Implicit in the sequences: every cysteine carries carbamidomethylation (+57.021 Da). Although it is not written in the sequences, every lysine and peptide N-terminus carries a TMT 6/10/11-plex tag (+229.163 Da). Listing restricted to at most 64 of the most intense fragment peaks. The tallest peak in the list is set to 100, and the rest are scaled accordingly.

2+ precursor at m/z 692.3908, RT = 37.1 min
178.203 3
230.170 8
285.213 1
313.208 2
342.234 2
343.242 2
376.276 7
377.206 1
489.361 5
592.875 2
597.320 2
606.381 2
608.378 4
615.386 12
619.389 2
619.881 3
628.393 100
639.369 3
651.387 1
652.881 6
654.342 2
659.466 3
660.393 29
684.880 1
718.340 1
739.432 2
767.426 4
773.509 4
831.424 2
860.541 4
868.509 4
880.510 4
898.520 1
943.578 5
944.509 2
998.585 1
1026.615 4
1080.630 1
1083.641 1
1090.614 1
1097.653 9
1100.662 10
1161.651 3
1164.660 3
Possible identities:
  M(ox)M(ox)SNGILK - 0.90
Modified residues: oxidation on M1 and oxidation on M2
Elemental formula: C53[13C]8H108N12[15N]2O17S2
Theoretical neutral mass: 1382.7667 Da
Mass error: +0.2 ppm
Matched intensity: 27%
Backbone bonds with an ion: 6 of 7
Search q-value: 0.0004
Measured neutral mass: 1382.767 Da
What each peak is:
- y1, 376.28
- y2, 489.36
- y4, 659.47
- y5, 773.51
- y6, 860.54
- b1, 377.21
- y7-64, 943.58
- b5-64, 718.34
- b6-64, 831.42
- b7-64, 944.51
- prec-64^2, 660.39
- cleaved tag, 230.17

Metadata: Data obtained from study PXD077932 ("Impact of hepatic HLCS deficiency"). The sample is from Mus musculus. Recorded for this sample: run type: fraction series; material: liver; genotype: Hlcs floxed; time: 24 h fasted; tmt mix: eGFP-injected control and iCre-injected Hlcs liver knockout; fraction: 5. Proteolytic enzyme: trypsin. The spectra come from Orbitrap Fusion Lumos, and fragmentation was by HCD.